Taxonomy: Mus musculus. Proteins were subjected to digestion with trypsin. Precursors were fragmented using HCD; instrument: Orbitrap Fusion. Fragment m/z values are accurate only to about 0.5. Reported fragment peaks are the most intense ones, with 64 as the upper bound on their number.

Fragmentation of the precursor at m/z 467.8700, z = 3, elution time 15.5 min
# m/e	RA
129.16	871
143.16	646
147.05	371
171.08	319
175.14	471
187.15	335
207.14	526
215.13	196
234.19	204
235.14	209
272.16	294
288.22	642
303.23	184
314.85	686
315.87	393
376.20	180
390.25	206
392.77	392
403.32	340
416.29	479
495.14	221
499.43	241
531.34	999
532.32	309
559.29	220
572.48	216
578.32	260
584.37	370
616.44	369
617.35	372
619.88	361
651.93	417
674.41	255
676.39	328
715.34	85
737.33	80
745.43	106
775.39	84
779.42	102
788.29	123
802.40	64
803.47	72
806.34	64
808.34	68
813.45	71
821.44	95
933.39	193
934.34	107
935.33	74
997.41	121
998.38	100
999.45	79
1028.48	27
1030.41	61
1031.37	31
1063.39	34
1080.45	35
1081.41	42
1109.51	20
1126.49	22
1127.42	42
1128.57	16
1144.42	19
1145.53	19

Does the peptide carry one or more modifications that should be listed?
Yes, this peptide carries oxidation on M8.

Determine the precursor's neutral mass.
1400.588 Da, found by subtracting 1.00728 from the m/z and multiplying the difference by 3.

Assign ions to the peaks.
129.16 y1-H2O | 143.16 a2 | 147.05 y1 | 171.08 b2 | 234.19 y2 | 303.23 b6-H2O++ | 390.25 y6++ | 495.14 y4 | 499.43 y8++ | 616.44 y10++ | 651.93 y11++ | 779.42 y6 | 997.41 y8 | 1126.49 y9-H2O | 1127.42 y9-NH3 | 1128.57 y9-NH3 13C | 1144.42 y9

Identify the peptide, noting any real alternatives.
VASFCDHM(ox)FNSK
Confidence: very high, 99%

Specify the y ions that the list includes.
y1, y2, y4, y6, y8, y9, y10 and y11.

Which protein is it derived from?
Complement C1q subcomponent subunit C (C1qc, Q02105), residues 190 to 201; number of other genes with the same peptide: 1.